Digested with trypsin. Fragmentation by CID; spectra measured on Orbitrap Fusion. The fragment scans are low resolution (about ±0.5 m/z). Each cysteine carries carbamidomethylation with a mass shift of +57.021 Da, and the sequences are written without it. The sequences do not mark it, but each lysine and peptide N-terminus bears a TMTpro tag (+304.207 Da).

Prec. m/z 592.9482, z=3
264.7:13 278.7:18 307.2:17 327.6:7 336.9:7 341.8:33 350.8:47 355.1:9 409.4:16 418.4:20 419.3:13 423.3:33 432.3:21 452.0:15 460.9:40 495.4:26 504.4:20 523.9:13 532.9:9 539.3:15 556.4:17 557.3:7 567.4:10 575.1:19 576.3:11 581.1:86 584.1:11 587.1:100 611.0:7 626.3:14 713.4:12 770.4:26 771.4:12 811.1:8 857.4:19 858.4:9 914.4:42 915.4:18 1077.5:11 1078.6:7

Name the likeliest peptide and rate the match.
GGHGSYGSGSSSGGYR
Probability correct: 0.99

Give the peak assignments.
  587.1 precursor-H2O+++
  350.8 b5++
  914.4 y10
  460.9 b7++
  495.4 b8-H2O++
  770.4 y8
  432.3 b6++
  504.4 b8++
  857.4 y9
  915.4 y10 13C
  278.7 b3++
  307.2 b4++
  556.4 b3
  539.3 y5
  626.3 y6
  523.9 b9-H2O++
  713.4 y7
  771.4 y8 13C
  1077.5 y11
  567.4 b10-H2O++
  532.9 b9++
  858.4 y9 13C
  611.0 b11-H2O++
  1078.6 y11 13C
  557.3 b3 13C

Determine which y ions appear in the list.
y5, y6, y7, y8, y9, y10 and y11.